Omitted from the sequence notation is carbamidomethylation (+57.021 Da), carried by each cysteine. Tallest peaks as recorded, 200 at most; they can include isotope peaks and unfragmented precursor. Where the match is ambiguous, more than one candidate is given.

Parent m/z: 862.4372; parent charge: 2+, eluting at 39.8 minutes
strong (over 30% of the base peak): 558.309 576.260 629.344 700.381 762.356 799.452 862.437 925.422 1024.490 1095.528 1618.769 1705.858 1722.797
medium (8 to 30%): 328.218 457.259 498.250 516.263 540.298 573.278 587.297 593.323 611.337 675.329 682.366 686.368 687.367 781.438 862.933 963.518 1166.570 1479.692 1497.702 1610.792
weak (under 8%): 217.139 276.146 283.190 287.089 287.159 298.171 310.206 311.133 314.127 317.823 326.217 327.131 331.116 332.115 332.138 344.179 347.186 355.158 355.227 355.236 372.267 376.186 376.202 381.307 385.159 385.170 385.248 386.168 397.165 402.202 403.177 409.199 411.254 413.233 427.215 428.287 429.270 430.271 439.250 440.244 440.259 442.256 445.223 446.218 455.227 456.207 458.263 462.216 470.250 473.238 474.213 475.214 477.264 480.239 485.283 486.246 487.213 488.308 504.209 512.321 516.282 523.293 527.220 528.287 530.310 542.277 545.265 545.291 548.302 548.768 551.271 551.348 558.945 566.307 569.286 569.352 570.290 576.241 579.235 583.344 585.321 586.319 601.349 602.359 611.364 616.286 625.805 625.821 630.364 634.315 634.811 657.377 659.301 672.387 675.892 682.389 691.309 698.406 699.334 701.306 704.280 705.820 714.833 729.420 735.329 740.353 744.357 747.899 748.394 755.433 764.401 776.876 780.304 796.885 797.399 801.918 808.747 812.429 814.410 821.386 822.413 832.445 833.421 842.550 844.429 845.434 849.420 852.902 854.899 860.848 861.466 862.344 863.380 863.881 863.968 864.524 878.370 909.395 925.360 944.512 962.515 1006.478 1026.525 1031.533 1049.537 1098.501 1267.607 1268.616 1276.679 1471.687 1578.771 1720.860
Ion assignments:
mz,ion
347.186,y3
462.216,y4
576.260,y5
675.329,y6
762.356,y7
925.422,y8
1024.490,y9
1095.528,y10
1166.570,y11
1267.607,y12
634.315,y12 2+
1497.702,y14
1610.792,y15
328.218,b3
457.259,b4
558.309,b5
629.344,b6
700.381,b7
799.452,b8
962.515,b9
1049.537,b10
744.357,y7-H2O
1006.478,y9-H2O
625.805,y12-NH3 2+
1479.692,y14-H2O
740.353,y14-H2O 2+
796.885,y15-H2O 2+
310.206,b3-H2O
439.250,b4-H2O
540.298,b5-H2O
611.337,b6-H2O
682.366,b7-H2O
781.438,b8-H2O
944.512,b9-H2O
1031.533,b10-H2O
429.270,a4
601.349,a6
672.387,a7
862.437,parent 2+
344.179,int(LTE)
445.223,int(LTET)
458.263,b4 M+1
862.933,parent 2+ M+1
1268.616,y12 M+1
Candidate: ILTETAAVYSVNDAEK [0.99]
Modified residues: none
Elemental formula: C75H122N18O28
Precursor error: -4.5 ppm
Share of listed intensity explained: 57%
Cleavages seen: 13 of 15
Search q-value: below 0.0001
Measured neutral mass: 1722.860 Da

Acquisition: Digestion of the proteins employed trypsin.